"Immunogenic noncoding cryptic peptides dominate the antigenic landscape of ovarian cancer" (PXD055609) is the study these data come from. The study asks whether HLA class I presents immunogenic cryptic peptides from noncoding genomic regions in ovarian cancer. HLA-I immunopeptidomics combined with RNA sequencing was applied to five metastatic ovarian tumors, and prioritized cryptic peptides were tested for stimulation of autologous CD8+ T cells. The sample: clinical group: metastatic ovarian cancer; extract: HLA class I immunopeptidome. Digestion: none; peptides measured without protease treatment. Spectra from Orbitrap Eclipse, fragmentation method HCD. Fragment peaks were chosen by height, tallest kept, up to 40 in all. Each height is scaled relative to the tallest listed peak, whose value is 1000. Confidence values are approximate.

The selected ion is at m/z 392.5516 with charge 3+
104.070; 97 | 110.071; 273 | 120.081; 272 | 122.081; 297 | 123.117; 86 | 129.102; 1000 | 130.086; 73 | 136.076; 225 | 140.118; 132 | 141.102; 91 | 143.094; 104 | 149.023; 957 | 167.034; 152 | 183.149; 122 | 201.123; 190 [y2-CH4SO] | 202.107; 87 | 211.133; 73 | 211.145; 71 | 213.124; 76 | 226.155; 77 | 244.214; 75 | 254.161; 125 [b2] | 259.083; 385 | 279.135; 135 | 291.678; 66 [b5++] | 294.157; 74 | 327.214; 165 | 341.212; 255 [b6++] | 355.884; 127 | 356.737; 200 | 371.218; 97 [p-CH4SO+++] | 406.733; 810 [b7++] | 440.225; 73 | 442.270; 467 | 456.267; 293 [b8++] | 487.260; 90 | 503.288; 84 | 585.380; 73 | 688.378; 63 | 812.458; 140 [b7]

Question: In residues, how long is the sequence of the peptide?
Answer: Peptide length = 10 residues.

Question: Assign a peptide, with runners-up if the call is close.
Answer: RPRATVMVM[+15.9949]V - near certain

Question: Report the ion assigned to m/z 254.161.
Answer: That's b2 at m/z 254.161, in other words the first 2 residues (RP), charge 1+.

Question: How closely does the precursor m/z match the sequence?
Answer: The theoretical m/z is 392.5511, which gives an error of +1.3 ppm.

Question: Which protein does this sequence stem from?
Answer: Renin receptor (ATP6AP2, O75787), residues 71 to 80.

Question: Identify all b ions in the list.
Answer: b2, b5, b6, b7 and b8.